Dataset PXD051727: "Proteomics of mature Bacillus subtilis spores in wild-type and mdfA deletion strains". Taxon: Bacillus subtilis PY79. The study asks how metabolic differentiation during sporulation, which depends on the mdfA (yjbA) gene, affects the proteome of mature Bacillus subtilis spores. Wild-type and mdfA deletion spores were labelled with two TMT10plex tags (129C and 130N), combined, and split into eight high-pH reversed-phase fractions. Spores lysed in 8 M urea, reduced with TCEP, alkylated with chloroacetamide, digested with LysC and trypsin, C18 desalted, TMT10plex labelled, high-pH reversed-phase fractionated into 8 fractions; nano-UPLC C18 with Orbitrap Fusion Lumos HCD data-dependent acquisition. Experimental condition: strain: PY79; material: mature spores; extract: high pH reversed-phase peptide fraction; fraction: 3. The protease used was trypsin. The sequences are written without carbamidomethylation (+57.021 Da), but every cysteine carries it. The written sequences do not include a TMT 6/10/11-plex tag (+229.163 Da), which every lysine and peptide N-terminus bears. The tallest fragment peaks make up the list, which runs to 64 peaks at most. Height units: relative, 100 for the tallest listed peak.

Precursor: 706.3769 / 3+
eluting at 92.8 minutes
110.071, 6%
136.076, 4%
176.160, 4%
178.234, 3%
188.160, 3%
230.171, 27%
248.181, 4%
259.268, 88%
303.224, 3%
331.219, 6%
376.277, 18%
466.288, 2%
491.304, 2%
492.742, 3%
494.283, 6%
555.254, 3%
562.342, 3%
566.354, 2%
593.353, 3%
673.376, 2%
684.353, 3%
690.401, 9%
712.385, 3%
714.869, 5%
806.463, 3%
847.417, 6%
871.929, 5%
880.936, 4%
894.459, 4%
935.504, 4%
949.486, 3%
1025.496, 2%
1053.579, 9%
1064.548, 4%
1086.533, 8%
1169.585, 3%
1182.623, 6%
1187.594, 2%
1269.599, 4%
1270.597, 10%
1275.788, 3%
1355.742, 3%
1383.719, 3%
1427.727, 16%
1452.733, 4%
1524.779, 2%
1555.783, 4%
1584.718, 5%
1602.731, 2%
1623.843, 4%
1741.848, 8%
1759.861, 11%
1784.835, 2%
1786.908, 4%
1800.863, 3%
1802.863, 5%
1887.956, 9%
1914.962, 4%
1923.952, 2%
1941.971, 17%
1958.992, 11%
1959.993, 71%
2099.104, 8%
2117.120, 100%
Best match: TYVNVEEILDQADK plus a sodium ion in place of a proton (+21.982 Da), site not determined 90%
Protein: Spore photoproduct lyase (splB, P37956); Measured neutral mass: 2116.109 Da
Ions assigned: [(376.277, "y1"), (491.304, "y2"), (562.342, "y3"), (690.401, "y4"), (1053.579, "y7"), (1182.623, "y8"), (1524.779, "y11"), (1623.843, "y12"), (1786.908, "y13"), (331.219, "b1"), (494.283, "b2"), (593.353, "b3"), (806.463, "b5"), (935.504, "b6"), (1064.548, "b7"), (1427.727, "b10"), (1555.783, "b11"), (1741.848, "b13"), (673.376, "y4-NH3"), (303.224, "a1"), (466.288, "a2"), (2117.120, "precursor"), (136.076, "Imm-Y"), (230.171, "tag ion")]